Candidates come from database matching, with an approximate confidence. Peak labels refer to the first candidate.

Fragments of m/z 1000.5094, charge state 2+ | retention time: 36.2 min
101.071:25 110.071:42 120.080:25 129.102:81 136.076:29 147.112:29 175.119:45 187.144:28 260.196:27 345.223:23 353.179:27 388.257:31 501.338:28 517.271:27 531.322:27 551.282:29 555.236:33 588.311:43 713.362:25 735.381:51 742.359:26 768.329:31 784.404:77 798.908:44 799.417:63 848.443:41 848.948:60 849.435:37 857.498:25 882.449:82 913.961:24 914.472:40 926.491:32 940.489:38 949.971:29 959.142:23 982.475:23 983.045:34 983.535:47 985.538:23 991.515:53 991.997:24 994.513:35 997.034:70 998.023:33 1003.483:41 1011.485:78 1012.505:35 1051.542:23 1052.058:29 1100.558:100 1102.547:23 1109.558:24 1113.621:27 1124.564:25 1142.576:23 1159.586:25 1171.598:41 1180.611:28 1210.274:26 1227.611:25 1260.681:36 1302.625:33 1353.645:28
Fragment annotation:
imm. Q: 101.07
imm. F: 120.08
y1-H2O: 129.10
y1: 147.11
y2: 260.20
b3: 353.18
y3: 388.26
y4: 501.34
b5: 555.24
y7: 857.50
parent-H2O²⁺: 991.52
parent-NH3²⁺: 992.00
y9: 1113.62
y10: 1260.68
Best candidate: [Gln->pyro-Glu]-QIQDSGQFQQDQIIQLK (0.99)
Modifications: cyclisation to pyroglutamate on the N-terminus
Monoisotopic mass: 1999.0011 Da
Mass error: +1.6 ppm
Bond coverage: 9 of 16
Taxon: Akkermansia muciniphila
Order not shown by the fragments: Q1-Q3, D4-S5, G6-Q7, D11-I13

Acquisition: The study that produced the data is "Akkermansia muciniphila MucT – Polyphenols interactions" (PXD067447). The biological material was derived from Akkermansia muciniphila ATCC BAA-835. Experimental condition: strain: MucT (ATCC BAA-835); material: cells; medium: basal medium; treatment: vehicle control; time: 21 h. Protein cleavage by trypsin. Tandem mass spectra were obtained on Orbitrap Exploris 480 by means of HCD fragmentation.